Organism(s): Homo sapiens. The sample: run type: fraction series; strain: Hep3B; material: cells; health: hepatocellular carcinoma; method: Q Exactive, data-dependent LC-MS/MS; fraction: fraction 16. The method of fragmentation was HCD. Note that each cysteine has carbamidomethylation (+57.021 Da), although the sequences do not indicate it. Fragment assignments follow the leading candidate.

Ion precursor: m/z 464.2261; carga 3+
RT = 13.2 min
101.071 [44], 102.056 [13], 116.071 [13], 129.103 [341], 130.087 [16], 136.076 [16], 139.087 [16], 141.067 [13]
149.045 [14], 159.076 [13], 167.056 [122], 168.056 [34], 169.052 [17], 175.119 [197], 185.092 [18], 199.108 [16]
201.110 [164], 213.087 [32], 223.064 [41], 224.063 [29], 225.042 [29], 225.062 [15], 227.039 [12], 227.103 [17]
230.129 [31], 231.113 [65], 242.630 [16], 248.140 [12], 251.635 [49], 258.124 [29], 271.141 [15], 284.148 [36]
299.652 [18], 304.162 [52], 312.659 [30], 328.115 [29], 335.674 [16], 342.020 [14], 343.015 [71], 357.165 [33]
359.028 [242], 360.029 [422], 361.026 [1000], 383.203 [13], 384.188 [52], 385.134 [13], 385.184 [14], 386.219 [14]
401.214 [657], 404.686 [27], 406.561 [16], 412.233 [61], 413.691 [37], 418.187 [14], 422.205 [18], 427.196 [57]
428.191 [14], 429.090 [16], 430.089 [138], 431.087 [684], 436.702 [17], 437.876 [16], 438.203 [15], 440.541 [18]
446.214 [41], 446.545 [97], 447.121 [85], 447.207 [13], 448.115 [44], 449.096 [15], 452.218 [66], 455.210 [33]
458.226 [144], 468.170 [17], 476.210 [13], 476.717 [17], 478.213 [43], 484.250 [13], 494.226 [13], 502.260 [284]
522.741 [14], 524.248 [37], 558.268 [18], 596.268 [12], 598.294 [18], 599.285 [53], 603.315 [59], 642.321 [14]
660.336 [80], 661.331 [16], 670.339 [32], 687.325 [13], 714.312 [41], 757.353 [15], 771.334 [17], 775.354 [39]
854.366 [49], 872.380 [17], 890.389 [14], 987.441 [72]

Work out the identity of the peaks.
175.119 = y1 +R, 304.162 = y2 +E, 401.214 = y3 +P, 201.110 = y3++, 502.260 = y4 +T, 251.635 = y4++, 603.315 = y5 +T, 660.336 = y6 +G, 775.354 = y7 +D, 890.389 = y8 +D, 987.441 = y9 +P, 494.226 = y9++, 558.268 = y10++ +K, 383.203 = y3-H2O, 384.188 = y3-NH3, 642.321 = y6-H2O, 757.353 = y7-H2O, 258.124 = b2-H2O, 386.219 = b3-H2O, 484.250 = b4-NH3, 242.630 = b4-NH3++, 598.294 = b5-H2O, 599.285 = b5-NH3, 299.652 = b5-H2O++, 714.312 = b6-NH3, 357.165 = b6-H2O++, 771.334 = b7-NH3, 872.380 = b8-NH3, 101.071 = a1, 248.140 = a2, 458.226 = prec-H2O+++, 328.115 = internal PDD, 385.134 = internal PDDG, 102.056 = Imm-E

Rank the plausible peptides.
QFKPDDGTTPER
Match probability: 0.99
Runners-up: none in contention